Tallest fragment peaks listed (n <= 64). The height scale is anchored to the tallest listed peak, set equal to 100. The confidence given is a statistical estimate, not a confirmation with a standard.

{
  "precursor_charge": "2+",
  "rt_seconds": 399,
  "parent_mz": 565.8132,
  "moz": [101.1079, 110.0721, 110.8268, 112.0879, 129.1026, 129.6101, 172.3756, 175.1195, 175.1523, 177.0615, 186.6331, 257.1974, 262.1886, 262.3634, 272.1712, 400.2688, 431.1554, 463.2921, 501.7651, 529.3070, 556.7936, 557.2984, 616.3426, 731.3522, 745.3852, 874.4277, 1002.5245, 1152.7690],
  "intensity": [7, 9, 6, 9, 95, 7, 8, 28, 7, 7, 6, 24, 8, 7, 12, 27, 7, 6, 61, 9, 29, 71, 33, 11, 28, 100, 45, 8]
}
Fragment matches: [(175.12, "y1 +R"), (272.17, "y2 +P"), (400.27, "y3 +K"), (529.31, "y4 +E"), (616.34, "y5 +S"), (745.39, "y6 +E"), (874.43, "y7 +E"), (1002.52, "y8 +K"), (501.77, "y8^2"), (257.20, "b2 +KK"), (731.35, "b6"), (101.11, "a1"), (557.30, "precursor-NH3^2"), (112.09, "imm(R-NH3)")]
Interpretation: KKEESEKPR
Confidence: high, 99%
Mods: none
Formula: C47H83N15O17
Precursor mass error: +2.4 ppm
Protein match: Chromobox protein homolog 1 (CBX1, P83916)
Location: 103-111
Measured neutral mass: 1129.612 Da
Order taken from the database: none

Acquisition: This one is from Homo sapiens. Enzymatic digestion was performed using trypsin. Dissociation method: HCD.